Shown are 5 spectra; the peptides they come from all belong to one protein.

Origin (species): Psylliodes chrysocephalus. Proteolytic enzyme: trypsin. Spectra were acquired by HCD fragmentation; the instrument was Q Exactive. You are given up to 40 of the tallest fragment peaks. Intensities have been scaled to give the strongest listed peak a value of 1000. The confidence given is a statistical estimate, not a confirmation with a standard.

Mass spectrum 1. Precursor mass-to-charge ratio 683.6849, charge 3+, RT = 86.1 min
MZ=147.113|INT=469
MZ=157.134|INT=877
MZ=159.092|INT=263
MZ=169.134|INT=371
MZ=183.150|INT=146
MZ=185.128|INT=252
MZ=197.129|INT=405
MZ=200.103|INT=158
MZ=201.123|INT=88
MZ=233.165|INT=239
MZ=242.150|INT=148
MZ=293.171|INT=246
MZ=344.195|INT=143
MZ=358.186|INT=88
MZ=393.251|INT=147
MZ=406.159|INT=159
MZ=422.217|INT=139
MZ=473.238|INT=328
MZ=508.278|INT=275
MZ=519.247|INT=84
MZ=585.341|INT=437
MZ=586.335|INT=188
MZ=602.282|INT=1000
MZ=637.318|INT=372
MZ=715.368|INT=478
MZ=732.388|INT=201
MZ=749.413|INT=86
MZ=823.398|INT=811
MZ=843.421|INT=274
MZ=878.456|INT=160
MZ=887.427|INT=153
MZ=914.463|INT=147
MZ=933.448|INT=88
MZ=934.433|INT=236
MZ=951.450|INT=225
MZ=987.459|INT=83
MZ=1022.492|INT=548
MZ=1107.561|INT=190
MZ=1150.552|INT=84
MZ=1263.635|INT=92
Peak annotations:
mz,ion
147.113,y1
157.134,a2
159.092,immonium W
185.128,b2
197.129,y3(2+)
200.103,int. QA
242.150,int. LQ
344.195,int. PVF
393.251,y3
406.159,int. FEE
473.238,int. PVFE
508.278,y4
519.247,int. FEEL
602.282,int. PVFEE
637.318,y5
715.368,int. PVFEEL
823.398,y6
933.448,y7-H2O
934.433,y7-NH3
951.450,y7
1022.492,y8
1150.552,y9
1263.635,y10
Suggested sequence: AIPVFEELQAQWEDFVK - 99%

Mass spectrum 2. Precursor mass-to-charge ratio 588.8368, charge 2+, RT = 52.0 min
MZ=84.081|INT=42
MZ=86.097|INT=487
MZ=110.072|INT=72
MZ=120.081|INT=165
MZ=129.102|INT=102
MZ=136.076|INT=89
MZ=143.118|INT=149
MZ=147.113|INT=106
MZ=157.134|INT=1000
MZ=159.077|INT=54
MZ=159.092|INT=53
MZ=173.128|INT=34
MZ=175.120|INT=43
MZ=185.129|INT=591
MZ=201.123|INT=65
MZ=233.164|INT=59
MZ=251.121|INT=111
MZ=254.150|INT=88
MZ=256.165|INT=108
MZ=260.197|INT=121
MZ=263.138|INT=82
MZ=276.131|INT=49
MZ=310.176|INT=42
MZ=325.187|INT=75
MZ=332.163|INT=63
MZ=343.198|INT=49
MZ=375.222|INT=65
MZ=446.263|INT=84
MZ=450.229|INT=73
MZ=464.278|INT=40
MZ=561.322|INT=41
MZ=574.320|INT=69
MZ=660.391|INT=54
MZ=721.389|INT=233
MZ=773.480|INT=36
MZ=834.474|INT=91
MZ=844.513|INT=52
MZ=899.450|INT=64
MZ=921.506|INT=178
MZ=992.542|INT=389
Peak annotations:
mz,ion
84.081,immonium K-NH3
86.097,immonium L/I
120.081,immonium F
129.102,y1-H2O
147.113,y1
157.134,a2
159.077,int. AS
173.128,int. SL-CO
185.129,b2
201.123,int. SL
256.165,b3
260.197,y2
325.187,b4-H2O
343.198,b4
375.222,y3
446.263,y4
574.320,y5
721.389,y6
834.474,y7
921.506,y8
992.542,y9
Suggested sequence: AIASLFQADLK - 99%

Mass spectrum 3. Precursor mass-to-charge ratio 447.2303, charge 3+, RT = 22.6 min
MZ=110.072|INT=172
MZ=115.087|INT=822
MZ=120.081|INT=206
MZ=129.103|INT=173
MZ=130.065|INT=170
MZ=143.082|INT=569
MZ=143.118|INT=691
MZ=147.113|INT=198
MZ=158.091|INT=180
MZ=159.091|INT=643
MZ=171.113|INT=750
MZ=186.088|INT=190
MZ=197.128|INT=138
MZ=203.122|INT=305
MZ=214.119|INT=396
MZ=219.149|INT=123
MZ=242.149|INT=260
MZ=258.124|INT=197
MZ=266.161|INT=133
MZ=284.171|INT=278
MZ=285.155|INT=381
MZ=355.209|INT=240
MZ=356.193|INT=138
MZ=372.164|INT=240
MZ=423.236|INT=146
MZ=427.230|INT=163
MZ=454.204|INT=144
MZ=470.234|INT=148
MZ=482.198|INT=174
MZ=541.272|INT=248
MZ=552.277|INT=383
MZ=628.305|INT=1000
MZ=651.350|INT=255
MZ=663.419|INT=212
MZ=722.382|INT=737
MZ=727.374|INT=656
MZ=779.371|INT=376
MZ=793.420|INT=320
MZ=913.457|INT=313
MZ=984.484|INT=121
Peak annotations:
mz,ion
110.072,immonium H
115.087,a2
129.103,y1-H2O
143.082,b2
143.118,int. AV-CO
147.113,y1
158.091,int. NA-CO
159.091,immonium W
171.113,int. AV
186.088,int. NA
214.119,int. VN
242.149,b3
258.124,int. AW
266.161,y2-H2O
284.171,y2
285.155,int. AVN
355.209,y3
356.193,b4
372.164,int. NAW
427.230,b5
470.234,y4
541.272,y5
628.305,y6
727.374,y7
913.457,y8
984.484,y9
Suggested sequence: AAVNAWVSADAHK - 99%

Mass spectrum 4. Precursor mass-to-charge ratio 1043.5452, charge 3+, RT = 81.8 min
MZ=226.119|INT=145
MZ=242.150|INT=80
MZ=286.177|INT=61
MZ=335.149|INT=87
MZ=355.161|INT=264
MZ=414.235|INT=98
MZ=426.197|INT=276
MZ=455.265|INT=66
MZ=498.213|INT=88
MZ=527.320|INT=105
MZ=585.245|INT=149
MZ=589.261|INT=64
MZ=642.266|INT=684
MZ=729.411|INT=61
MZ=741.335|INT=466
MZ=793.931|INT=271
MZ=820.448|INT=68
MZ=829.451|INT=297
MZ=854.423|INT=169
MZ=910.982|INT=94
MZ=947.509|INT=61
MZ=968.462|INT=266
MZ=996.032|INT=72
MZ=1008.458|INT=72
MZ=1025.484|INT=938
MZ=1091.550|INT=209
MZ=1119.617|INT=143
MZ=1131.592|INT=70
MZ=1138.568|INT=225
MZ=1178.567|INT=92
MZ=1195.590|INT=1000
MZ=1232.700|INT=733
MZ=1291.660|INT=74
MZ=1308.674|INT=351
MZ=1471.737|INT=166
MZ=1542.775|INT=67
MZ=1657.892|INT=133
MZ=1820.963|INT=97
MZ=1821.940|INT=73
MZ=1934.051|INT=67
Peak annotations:
mz,ion
226.119,int. PQ
242.150,int. IQ
286.177,b3
335.149,y2
355.161,int. PQE
414.235,b4
426.197,int. PQEA
498.213,y3
527.320,b5
585.245,y4
589.261,int. PQEAY
642.266,y5
729.411,b13(2+)
741.335,y6
793.931,b14(2+)
820.448,b15-H2O(2+)
829.451,b15(2+)
854.423,y7
910.982,b16(2+)
968.462,y8
996.032,b18(2+)
1008.458,y9-NH3
1025.484,y9
1119.617,b10
1138.568,y10
1178.567,y11-NH3
1195.590,y11
1232.700,b11
1308.674,y12
1471.737,y13
1542.775,y14
1657.892,b15
1820.963,b16
1934.051,b17
Suggested sequence: TAIQLLNLHDLPQEAYLGIGNLVGSYC[+57.0215]R - 99%

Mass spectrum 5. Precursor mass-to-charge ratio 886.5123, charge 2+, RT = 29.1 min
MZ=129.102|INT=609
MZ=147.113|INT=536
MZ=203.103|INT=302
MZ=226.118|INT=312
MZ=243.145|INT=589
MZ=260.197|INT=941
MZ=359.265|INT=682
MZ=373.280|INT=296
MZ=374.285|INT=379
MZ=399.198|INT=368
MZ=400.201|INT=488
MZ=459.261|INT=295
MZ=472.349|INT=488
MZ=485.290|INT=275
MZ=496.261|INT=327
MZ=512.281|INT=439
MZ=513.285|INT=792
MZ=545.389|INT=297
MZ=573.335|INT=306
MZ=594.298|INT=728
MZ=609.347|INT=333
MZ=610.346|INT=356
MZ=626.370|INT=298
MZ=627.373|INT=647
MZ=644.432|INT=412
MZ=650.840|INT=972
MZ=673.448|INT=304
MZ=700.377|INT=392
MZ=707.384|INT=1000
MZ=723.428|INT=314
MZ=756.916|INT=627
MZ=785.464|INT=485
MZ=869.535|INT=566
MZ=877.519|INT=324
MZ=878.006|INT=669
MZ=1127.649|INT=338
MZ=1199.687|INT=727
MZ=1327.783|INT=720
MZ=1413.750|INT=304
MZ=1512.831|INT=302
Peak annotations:
mz,ion
129.102,y1-H2O
147.113,y1
203.103,b2
243.145,int. NK
260.197,y2
359.265,y3
472.349,y4
573.335,b5
594.298,b10(2+)
650.840,b11(2+)
707.384,b12(2+)
756.916,b13(2+)
785.464,y13(2+)
878.006,precursor-NH3(2+)
1199.687,y10
1327.783,y11
1413.750,b12
1512.831,b13
Suggested sequence: TTNKKEENEIILVLK - 99%

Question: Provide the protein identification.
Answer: Apolipophorin (PSYICH_LOCUS3168, A0A9P0CET2).